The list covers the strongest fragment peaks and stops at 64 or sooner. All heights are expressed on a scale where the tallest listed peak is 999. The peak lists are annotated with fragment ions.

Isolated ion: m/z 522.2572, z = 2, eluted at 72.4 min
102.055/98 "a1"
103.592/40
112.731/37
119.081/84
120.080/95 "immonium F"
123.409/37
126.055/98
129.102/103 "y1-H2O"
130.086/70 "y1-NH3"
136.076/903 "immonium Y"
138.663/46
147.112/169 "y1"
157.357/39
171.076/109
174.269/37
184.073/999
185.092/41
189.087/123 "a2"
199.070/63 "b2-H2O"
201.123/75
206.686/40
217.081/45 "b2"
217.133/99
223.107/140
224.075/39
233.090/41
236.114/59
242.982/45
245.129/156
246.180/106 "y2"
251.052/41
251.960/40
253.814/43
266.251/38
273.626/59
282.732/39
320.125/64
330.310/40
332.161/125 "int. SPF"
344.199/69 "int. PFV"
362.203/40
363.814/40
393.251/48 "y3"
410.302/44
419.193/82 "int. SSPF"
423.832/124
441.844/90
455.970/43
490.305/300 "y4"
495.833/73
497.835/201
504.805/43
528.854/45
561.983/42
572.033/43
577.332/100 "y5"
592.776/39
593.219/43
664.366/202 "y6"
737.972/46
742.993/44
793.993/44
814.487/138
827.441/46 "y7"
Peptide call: ESYSSPFVK
Chance of being right: 99%
PTMs: none; Elemental formula: C48H70N10O16; Theoretical neutral mass: 1042.4971 Da; Precursor mass error: +2.6 ppm; Species: Homo sapiens; Neutral mass: 1042.500 Da

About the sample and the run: Sample species: Homo sapiens. Experimental condition: material: peripheral blood mononuclear cells; clinical group: acute myeloid leukemia; extract: HLA-bound peptides (immunoprecipitation). The peptides were not produced by a protease digestion step. The fragments were produced by HCD.